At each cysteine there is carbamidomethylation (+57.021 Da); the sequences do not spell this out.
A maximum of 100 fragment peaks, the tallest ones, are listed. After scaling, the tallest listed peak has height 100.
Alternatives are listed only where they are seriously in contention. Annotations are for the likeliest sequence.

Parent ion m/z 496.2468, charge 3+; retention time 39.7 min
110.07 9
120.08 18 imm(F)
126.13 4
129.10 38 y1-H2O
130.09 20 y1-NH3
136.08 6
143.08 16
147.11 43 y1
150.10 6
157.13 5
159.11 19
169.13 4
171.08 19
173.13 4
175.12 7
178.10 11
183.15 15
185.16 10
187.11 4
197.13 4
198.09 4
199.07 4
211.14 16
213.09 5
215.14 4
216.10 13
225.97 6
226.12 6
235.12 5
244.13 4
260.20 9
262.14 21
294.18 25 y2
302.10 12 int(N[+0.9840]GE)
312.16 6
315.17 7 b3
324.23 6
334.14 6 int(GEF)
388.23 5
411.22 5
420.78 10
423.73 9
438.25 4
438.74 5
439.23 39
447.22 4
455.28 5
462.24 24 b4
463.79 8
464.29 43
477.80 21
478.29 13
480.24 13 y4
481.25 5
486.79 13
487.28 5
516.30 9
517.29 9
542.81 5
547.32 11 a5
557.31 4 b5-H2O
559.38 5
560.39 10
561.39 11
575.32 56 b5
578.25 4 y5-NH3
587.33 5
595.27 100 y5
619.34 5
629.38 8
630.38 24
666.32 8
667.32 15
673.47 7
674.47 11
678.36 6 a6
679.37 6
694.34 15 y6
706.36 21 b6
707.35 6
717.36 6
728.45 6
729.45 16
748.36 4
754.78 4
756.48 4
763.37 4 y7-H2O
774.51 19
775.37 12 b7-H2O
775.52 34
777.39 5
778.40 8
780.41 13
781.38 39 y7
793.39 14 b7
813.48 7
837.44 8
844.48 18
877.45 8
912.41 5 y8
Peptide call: KGEFLMSVN[+0.9840]GEFK
Assignment confidence: very high, 99%
PTMs: deamidation on N9
Chemical formula: C67H103N15O21S
Theoretical neutral mass: 1485.7174 Da
Error: +0.8 ppm
Bond coverage: 9 of 12
Observed mass: 1485.719 Da

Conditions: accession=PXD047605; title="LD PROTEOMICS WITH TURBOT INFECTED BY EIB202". This sample is of Scophthalmus maximus origin. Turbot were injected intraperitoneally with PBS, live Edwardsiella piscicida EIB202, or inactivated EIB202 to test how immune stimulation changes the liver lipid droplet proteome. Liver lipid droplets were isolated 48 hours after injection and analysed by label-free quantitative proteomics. Sample conditions: material: liver lipid droplets; time: 48 hours post-injection; treatment: PBS injection (control). The enzyme used for digestion was trypsin. Instrument = Q Exactive HF; fragmentation = HCD.